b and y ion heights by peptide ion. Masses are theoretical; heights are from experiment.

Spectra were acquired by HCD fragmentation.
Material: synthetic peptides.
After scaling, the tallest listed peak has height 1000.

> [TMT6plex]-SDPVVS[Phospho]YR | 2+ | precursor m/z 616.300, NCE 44
175.119 (I=490) [y1]
317.202 (I=130) [b1]
338.182 (I=100) [y2]
432.229 (I=1000) [b2]
529.282 (I=180) [b3]
628.350 (I=210) [b4]
727.419 (I=40) [b5]

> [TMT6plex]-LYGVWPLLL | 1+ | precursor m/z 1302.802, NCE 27
343.254 (I=60) [b1]
455.323 (I=70) [y4]
506.318 (I=90) [b2]
563.339 (I=100) [b3]
641.402 (I=110) [y5]
662.407 (I=580) [b4]
848.487 (I=1000) [b5]
945.540 (I=30) [b6]
960.555 (I=20) [y8]
1058.624 (I=190) [b7]
1171.708 (I=240) [b8]

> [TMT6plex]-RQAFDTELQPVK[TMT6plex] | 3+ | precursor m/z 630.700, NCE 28
286.702 (I=255) [y3++]
376.276 (I=181) [y1]
424.235 (I=426) [b5++]
474.759 (I=32) [b6++]
475.344 (I=74) [y2]
539.280 (I=330) [b7++]
572.397 (I=904) [y3]
595.822 (I=330) [b8++]
659.851 (I=1000) [b9++]
700.456 (I=64) [y4]
708.378 (I=21) [b10++]
757.912 (I=11) [b11++]
813.540 (I=21) [y5]
847.462 (I=11) [b5]
1043.630 (I=43) [y7]
1077.553 (I=32) [b7]
1190.637 (I=43) [b8]
1318.695 (I=32) [b9]

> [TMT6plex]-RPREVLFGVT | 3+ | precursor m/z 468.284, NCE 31
120.066 (I=180) [y1]
219.134 (I=10) [y2]
320.216 (I=20) [b3++]
384.738 (I=20) [b4++]
434.272 (I=20) [b5++]
490.814 (I=60) [b6++]
564.348 (I=70) [b7++]
592.859 (I=1000) [b8++]
642.393 (I=130) [b9++]
1184.710 (I=20) [b8]

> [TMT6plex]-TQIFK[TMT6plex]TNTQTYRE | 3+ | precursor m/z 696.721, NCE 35
148.060 (I=40) [y1]
304.162 (I=60) [y2]
331.218 (I=300) [b1]
459.276 (I=420) [b2]
467.225 (I=80) [y3]
538.847 (I=480) [b5++]
568.273 (I=110) [y4]
572.361 (I=290) [b3]
589.371 (I=280) [b6++]
646.392 (I=370) [b7++]
685.367 (I=230) [y9++]
696.916 (I=1000) [b8++]
719.429 (I=140) [b4]
758.901 (I=330) [y10++]
760.945 (I=420) [b9++]
797.379 (I=90) [y6]
811.469 (I=430) [b10++]
815.444 (I=240) [y11++]
879.473 (I=490) [y12++]
893.001 (I=230) [b11++]
911.422 (I=110) [y7]
1012.469 (I=160) [y8]

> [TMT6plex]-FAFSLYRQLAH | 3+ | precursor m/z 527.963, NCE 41
156.077 (I=1000) [y1]
227.114 (I=120) [y2]
340.198 (I=20) [y3]
377.239 (I=130) [b1]
448.276 (I=220) [b2]
557.816 (I=340) [b7++]
595.344 (I=140) [b3]
621.845 (I=290) [b8++]
624.358 (I=30) [y5]
678.387 (I=260) [b9++]
682.376 (I=180) [b4]
713.906 (I=80) [b10++]
787.421 (I=50) [y6]
795.460 (I=110) [b5]
900.505 (I=20) [y7]
958.524 (I=40) [b6]
987.537 (I=30) [y8]
1134.605 (I=10) [y9]
1242.683 (I=40) [b8]

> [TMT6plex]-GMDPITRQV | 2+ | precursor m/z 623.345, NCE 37
246.145 (I=20) [y2]
287.192 (I=30) [b1]
402.246 (I=20) [y3]
418.232 (I=60) [b2]
500.776 (I=100) [b7++]
503.294 (I=20) [y4]
533.259 (I=1000) [b3]
564.805 (I=30) [b8++]
630.312 (I=70) [b4]
713.430 (I=910) [y6]
743.396 (I=110) [b5]
828.457 (I=20) [y7]
844.444 (I=30) [b6]

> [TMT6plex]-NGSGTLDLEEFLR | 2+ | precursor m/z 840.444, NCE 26
175.119 (I=310) [y1]
288.203 (I=20) [y2]
344.213 (I=200) [b1]
401.235 (I=80) [b2]
435.271 (I=240) [y3]
488.267 (I=100) [b3]
545.288 (I=30) [b4]
564.314 (I=290) [y4]
646.336 (I=70) [b5]
693.357 (I=40) [y5]
759.420 (I=100) [b6]
806.441 (I=1000) [y6]
874.447 (I=980) [b7]
921.468 (I=80) [y7]
987.531 (I=80) [b8]
1034.552 (I=40) [y8]
1116.573 (I=210) [b9]
1135.599 (I=30) [y9]
1192.621 (I=70) [y10]
1245.616 (I=230) [b10]
1336.674 (I=120) [y12]
1392.684 (I=70) [b11]
1505.769 (I=120) [b12]

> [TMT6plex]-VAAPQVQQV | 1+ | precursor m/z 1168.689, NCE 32
246.145 (I=70) [y2]
329.239 (I=320) [b1]
374.203 (I=60) [y3]
400.276 (I=560) [b2]
471.313 (I=1000) [b3]
568.366 (I=40) [b4]
696.424 (I=300) [b5]
698.383 (I=160) [y6]
769.420 (I=40) [y7]
795.493 (I=150) [b6]
923.551 (I=80) [b7]
1051.610 (I=30) [b8]

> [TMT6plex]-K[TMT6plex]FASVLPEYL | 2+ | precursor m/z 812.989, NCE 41
132.102 (I=128) [y1]
295.165 (I=359) [y2]
496.321 (I=1000) [b5++]
521.261 (I=77) [y4]
552.863 (I=436) [b6++]
587.428 (I=539) [b1]
601.389 (I=26) [b7++]
665.910 (I=26) [b8++]
734.497 (I=231) [b2]
805.534 (I=385) [b3]
892.566 (I=924) [b4]
991.634 (I=410) [b5]
1104.718 (I=128) [b6]

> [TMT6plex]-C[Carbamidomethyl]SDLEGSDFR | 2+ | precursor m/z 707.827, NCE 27
175.119 (I=60) [y1]
322.187 (I=1000) [y2]
390.201 (I=50) [b1]
477.233 (I=10) [b2]
581.268 (I=70) [y5]
592.260 (I=170) [b3]
705.344 (I=40) [b4]
823.394 (I=120) [y7]
834.386 (I=100) [b5]
891.408 (I=10) [b6]
978.440 (I=10) [b7]
1025.453 (I=20) [y9]
1093.467 (I=500) [b8]
1240.535 (I=10) [b9]

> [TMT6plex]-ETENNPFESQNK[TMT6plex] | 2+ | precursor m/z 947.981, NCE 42
359.213 (I=1000) [b1]
376.276 (I=530) [y1]
460.260 (I=380) [b2]
490.319 (I=430) [y2]
589.303 (I=520) [b3]
618.377 (I=170) [y3]
703.346 (I=500) [b4]
705.409 (I=350) [y4]
817.389 (I=500) [b5]
834.452 (I=120) [y5]
914.442 (I=60) [b6]
981.520 (I=40) [y6]
1061.510 (I=80) [b7]
1078.573 (I=180) [y7]
1190.553 (I=40) [b8]
1277.585 (I=10) [b9]